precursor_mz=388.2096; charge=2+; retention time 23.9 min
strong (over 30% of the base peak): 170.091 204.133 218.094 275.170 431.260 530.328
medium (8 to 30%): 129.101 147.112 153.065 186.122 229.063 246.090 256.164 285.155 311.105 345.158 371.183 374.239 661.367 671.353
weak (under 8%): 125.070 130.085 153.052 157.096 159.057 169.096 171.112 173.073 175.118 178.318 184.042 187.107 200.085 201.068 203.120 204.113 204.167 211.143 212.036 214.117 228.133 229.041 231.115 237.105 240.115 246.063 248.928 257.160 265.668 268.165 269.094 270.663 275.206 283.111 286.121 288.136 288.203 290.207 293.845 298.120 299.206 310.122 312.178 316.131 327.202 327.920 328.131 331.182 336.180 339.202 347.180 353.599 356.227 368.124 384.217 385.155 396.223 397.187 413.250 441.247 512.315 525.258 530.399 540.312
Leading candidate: NMVGVAGK
Certainty: 99%
PTMs: none | Monoisotopic mass: 774.4058 Da | Error: -1.5 ppm | Bonds covered: 7 of 7 | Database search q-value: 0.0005 | Residues the ladder does not order: none
Assigned peaks: 147.11: y1 | 204.13: y2 | 275.17: y3 | 374.24: y4 | 431.26: y5 | 530.33: y6 | 265.67: y6^2 | 661.37: y7 | 246.09: b2 | 345.16: b3 | 129.10: y1-18 | 130.09: y1-17 | 186.12: y2-18 | 187.11: y2-17 | 257.16: y3-18 | 356.23: y4-18 | 229.06: b2-17 | 328.13: b3-17 | 385.16: b4-17 | 218.09: a2 | 157.10: VG internal | 171.11: VA internal | 203.12: MV-28 internal | 228.13: GVA internal | 231.12: MV internal | 256.16: VGV internal | 285.16: GVAG internal | 288.14: MVG internal | 327.20: VGVA internal

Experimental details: Species in the dataset: Yarrowia lipolytica and Rhodotorula toruloides. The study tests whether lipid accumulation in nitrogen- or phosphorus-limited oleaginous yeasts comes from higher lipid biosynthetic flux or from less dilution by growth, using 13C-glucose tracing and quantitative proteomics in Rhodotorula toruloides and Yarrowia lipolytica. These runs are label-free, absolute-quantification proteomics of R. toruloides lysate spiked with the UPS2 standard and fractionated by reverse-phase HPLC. Experimental condition: strain: IFO0880; material: cells; method: label-free data-dependent acquisition, Orbitrap Fusion Lumos. Digestion of the proteins employed trypsin. Fragmentation by HCD.